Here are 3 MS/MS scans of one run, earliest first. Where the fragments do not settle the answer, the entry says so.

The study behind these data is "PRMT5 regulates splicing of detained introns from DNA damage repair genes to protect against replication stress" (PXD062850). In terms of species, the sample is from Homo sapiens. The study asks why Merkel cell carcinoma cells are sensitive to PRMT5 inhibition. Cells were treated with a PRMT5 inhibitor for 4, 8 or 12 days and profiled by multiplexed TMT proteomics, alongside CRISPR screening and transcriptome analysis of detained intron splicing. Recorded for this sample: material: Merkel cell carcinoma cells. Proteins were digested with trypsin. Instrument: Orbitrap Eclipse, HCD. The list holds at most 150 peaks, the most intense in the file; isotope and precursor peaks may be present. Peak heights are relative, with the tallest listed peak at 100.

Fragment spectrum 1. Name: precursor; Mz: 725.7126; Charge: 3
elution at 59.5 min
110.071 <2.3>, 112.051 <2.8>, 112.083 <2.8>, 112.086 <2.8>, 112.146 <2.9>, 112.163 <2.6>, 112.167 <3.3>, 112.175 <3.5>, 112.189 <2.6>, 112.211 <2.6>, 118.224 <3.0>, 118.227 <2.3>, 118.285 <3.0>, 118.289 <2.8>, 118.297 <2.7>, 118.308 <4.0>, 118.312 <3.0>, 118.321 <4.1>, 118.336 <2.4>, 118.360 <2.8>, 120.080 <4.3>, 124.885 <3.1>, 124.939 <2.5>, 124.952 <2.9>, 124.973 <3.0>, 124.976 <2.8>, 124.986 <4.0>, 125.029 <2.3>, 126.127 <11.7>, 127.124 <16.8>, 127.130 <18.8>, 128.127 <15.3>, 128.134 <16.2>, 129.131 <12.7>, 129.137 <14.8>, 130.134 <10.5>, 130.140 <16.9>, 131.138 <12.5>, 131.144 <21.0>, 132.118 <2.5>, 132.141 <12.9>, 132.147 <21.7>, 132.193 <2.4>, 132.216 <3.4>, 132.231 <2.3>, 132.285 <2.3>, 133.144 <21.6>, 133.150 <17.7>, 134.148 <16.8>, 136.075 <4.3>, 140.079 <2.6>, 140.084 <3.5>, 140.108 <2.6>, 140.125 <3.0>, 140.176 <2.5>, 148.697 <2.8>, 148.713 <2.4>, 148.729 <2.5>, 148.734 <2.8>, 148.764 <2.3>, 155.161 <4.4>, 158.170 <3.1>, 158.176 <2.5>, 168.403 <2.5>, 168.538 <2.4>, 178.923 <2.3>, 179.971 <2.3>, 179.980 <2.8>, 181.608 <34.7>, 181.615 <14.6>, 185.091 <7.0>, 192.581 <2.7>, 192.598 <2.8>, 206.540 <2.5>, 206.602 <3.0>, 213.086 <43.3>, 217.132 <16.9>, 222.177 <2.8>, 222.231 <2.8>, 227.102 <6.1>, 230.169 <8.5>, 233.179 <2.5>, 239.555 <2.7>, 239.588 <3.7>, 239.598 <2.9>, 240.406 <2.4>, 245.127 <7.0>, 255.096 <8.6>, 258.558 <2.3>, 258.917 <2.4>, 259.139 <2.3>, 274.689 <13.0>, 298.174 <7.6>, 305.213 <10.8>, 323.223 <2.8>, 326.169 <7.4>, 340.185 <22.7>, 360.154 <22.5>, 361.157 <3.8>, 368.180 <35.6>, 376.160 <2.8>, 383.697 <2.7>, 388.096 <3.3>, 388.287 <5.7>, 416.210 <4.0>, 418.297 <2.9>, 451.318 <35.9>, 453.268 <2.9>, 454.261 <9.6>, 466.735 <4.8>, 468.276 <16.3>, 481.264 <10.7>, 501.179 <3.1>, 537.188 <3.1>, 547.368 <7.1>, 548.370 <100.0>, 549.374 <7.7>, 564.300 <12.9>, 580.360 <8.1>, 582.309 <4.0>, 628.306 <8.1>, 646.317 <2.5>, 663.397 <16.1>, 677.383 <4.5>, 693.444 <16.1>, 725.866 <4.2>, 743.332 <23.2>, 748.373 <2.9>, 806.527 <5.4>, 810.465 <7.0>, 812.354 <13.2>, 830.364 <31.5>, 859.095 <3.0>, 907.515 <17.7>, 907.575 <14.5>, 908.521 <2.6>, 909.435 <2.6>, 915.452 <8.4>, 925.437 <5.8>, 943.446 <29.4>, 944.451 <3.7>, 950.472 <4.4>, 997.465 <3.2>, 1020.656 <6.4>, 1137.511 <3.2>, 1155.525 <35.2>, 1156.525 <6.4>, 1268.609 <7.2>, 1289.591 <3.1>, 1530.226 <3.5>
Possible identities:
  (tmtpro)-YC(cam)N(deam)SLPDIPFDPK(tmtpro) (confidence 99%)
Annotated peaks:
* 120.080 = imm F
* 126.127 = reporter ion
* 127.124 = reporter ion
* 127.130 = reporter ion
* 128.127 = reporter ion
* 128.134 = reporter ion
* 129.131 = reporter ion
* 129.137 = reporter ion
* 130.134 = reporter ion
* 130.140 = reporter ion
* 131.138 = reporter ion
* 131.144 = reporter ion
* 132.141 = reporter ion
* 132.147 = reporter ion
* 133.144 = reporter ion
* 133.150 = reporter ion
* 134.148 = reporter ion
* 136.075 = imm Y
* 185.091 = internal PD-CO
* 213.086 = internal PD
* 217.132 = internal PF-CO
* 245.127 = internal PF
* 274.689 = y2++
* 298.174 = internal SLP
* 305.213 = whole tag
* 326.169 = internal LPD
* 360.154 = internal PFD
* 361.157 = internal PFD 13C
* 451.318 = y1
* 454.261 = y5++
* 468.276 = b1
* 548.370 = y2
* 549.374 = y2 13C
* 628.306 = b2
* 663.397 = y3
* 743.332 = b3
* 810.465 = y4
* 812.354 = b4-H2O
* 830.364 = b4
* 907.515 = y5
* 908.521 = y5 13C
* 915.452 = a5
* 925.437 = b5-H2O
* 943.446 = b5
* 944.451 = b5 13C
* 1137.511 = b7-H2O
* 1155.525 = b7
* 1156.525 = b7 13C
* 1268.609 = b8

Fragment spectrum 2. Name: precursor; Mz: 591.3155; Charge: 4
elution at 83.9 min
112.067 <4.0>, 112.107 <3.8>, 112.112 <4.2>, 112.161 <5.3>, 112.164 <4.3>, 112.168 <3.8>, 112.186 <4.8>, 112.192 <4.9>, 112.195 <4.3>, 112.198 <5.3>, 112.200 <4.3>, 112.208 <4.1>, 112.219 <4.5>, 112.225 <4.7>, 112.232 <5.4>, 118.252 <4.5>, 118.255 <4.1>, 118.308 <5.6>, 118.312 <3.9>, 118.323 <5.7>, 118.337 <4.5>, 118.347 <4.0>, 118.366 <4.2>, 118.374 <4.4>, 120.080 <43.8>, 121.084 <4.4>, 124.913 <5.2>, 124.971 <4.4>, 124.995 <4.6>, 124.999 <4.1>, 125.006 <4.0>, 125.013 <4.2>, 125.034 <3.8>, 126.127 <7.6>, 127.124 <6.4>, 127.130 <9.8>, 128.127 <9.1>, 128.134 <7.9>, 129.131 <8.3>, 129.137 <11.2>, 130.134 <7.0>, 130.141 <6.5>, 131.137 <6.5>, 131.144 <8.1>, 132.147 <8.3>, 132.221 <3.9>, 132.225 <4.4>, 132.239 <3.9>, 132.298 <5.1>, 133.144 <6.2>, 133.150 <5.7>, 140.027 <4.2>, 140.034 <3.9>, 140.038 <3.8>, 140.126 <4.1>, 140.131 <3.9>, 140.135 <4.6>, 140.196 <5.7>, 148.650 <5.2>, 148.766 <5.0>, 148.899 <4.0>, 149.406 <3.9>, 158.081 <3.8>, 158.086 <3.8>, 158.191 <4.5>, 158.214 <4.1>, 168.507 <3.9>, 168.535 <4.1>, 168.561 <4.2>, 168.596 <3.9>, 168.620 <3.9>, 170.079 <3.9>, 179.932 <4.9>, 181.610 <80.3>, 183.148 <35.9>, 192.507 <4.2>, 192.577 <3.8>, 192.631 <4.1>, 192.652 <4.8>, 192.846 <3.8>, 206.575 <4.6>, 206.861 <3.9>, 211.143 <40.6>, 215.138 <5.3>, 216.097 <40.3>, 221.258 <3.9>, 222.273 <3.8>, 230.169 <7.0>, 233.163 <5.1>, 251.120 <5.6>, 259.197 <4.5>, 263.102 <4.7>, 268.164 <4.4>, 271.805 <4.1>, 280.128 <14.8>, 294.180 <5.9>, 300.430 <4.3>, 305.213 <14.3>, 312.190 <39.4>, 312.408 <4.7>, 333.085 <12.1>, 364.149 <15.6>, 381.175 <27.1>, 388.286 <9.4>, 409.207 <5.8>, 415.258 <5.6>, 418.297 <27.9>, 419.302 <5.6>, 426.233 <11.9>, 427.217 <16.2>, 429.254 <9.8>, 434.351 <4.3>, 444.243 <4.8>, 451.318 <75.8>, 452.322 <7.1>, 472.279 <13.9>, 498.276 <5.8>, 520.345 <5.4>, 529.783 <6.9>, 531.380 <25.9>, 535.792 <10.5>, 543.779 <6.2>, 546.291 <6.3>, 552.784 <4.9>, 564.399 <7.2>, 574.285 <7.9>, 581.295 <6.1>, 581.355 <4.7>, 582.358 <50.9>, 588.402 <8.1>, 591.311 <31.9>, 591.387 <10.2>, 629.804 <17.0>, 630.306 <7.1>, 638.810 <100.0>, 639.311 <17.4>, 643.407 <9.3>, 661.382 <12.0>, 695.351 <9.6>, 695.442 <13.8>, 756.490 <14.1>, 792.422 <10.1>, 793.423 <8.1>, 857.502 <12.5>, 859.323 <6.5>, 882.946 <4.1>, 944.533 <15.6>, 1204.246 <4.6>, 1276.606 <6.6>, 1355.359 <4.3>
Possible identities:
  (tmtpro)-IIGAT(-h2o)DSC(cam)GDLMFLMK(tmtpro) (confidence 55%)
  (tmtpro)-IIGATD(-h2o)SC(cam)GDLMFLMK(tmtpro) (confidence 25%)
  another sequence or form (confidence 20%)
The site of the modification is ambiguous.
Annotated peaks for the leading candidate:
* 120.080 = imm F
* 121.084 = imm F 13C
* 126.127 = reporter ion
* 127.124 = reporter ion
* 127.130 = reporter ion
* 128.127 = reporter ion
* 128.134 = reporter ion
* 129.131 = reporter ion
* 129.137 = reporter ion
* 130.134 = reporter ion
* 130.141 = reporter ion
* 131.137 = reporter ion
* 131.144 = reporter ion
* 132.147 = reporter ion
* 133.144 = reporter ion
* 133.150 = reporter ion
* 305.213 = whole tag
* 333.085 = internal C(cam)GD
* 418.297 = b1
* 419.302 = b1 13C
* 451.318 = y1
* 452.322 = y1 13C
* 531.380 = b2
* 582.358 = y2
* 588.402 = b3
* 591.311 = prec++++
* 695.442 = y3
* 857.502 = b6
* 944.533 = b7
* 1276.606 = b10

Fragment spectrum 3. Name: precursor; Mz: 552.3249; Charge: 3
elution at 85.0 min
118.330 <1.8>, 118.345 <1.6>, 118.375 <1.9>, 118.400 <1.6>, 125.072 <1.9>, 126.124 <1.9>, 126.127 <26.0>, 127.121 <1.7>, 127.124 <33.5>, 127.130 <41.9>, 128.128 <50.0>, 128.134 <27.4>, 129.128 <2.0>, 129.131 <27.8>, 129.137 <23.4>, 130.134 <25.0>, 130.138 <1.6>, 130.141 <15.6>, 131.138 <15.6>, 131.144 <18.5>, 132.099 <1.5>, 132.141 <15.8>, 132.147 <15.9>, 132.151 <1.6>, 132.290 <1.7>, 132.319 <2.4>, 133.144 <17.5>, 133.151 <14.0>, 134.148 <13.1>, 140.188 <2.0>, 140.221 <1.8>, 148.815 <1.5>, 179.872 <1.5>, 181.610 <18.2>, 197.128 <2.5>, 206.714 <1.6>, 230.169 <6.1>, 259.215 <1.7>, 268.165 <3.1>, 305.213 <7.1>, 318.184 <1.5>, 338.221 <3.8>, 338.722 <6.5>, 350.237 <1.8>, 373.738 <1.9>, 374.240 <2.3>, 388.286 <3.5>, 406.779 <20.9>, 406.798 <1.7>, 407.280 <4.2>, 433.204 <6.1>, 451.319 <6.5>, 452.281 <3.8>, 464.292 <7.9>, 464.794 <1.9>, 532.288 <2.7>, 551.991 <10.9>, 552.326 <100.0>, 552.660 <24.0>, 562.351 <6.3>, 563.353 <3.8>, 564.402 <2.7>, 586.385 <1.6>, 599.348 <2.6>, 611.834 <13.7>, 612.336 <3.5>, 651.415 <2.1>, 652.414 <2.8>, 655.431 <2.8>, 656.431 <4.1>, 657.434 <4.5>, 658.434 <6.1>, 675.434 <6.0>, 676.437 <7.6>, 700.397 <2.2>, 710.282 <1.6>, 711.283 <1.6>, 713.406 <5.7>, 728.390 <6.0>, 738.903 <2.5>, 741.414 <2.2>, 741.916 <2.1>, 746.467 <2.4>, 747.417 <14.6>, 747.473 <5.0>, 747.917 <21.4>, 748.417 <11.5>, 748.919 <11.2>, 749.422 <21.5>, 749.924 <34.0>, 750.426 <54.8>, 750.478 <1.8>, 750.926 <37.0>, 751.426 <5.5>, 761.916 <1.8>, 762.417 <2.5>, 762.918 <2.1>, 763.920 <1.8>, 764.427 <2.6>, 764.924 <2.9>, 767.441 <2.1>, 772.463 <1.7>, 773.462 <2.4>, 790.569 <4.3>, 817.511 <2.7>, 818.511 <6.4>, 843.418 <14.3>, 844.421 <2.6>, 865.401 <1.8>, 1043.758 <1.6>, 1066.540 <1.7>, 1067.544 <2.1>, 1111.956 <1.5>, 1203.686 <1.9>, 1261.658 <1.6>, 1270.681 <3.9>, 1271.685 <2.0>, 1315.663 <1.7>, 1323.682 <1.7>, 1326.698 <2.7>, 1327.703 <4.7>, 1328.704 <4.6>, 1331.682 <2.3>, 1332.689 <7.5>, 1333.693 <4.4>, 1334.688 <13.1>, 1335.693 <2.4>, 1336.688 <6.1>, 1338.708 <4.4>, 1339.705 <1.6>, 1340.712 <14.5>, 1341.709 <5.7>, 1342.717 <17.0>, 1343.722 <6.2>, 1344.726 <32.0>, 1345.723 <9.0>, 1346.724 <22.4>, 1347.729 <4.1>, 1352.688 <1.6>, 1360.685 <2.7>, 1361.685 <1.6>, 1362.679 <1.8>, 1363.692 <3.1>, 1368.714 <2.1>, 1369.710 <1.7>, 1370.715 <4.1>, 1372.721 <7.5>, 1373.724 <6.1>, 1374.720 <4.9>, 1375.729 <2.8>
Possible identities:
  (tmtpro)-FFEDLILK(tmtpro) with a sodium ion in place of a proton (+21.982 Da); the site is not settled (confidence 40%)
  another sequence or form (confidence 60%)
Annotated peaks:
* 126.124 = reporter ion
* 126.127 = reporter ion
* 127.121 = reporter ion
* 127.124 = reporter ion
* 127.130 = reporter ion
* 128.128 = reporter ion
* 128.134 = reporter ion
* 129.128 = reporter ion
* 129.131 = reporter ion
* 129.137 = reporter ion
* 130.134 = reporter ion
* 130.138 = reporter ion
* 130.141 = reporter ion
* 131.138 = reporter ion
* 131.144 = reporter ion
* 132.141 = reporter ion
* 132.147 = reporter ion
* 132.151 = reporter ion
* 133.144 = reporter ion
* 133.151 = reporter ion
* 134.148 = reporter ion
* 305.213 = whole tag
* 451.319 = y1
* 452.281 = b1
* 464.292 = y5++
* 464.794 = y5++ 13C
* 552.326 = prec+++
* 552.660 = prec+++ 13C
* 564.402 = y2
* 599.348 = b2
* 700.397 = a3
* 728.390 = b3
* 790.569 = y4
* 865.401 = b4
* 1203.686 = y7